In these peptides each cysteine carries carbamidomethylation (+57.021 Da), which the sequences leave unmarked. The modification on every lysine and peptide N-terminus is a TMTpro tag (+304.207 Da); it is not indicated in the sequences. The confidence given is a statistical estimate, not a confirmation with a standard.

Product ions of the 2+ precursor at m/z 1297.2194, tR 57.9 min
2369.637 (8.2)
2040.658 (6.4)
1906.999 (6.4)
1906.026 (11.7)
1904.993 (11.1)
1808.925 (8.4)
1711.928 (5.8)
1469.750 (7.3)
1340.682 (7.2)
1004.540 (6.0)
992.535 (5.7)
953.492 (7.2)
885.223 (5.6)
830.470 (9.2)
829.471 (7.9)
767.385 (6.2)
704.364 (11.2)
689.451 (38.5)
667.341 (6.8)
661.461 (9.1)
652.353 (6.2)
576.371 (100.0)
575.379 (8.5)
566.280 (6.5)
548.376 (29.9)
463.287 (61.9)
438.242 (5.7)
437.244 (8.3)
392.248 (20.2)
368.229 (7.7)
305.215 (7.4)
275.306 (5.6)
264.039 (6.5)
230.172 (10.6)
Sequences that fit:
* SALIPPLEETVFYPSPYPIR	90%
Mods: only the fixed ones
Theoretical neutral mass: 2592.4164 Da
Mass error: +3.0 ppm
Matched intensity: 65%
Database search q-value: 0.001
Species: Mus musculus
Precursor neutral mass: 2592.424 Da
Peak labels: y7 = 829.47; y8 +Y = 992.54; y16 = 1904.99; b1 +S = 392.25; b2 +A = 463.29; b3 +L = 576.37; b4 +I = 689.45; y3-17 = 368.23; a3 = 548.38; a4 = 661.46; int(PPLE) = 437.24; whole tag = 305.22

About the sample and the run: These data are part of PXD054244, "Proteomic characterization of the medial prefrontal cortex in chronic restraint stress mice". Sample species: Mus musculus. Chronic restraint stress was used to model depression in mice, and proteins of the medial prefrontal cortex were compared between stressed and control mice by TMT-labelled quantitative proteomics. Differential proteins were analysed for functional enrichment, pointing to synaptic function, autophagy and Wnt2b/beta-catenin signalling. The proteins had been digested by trypsin. Run on Orbitrap Fusion Lumos.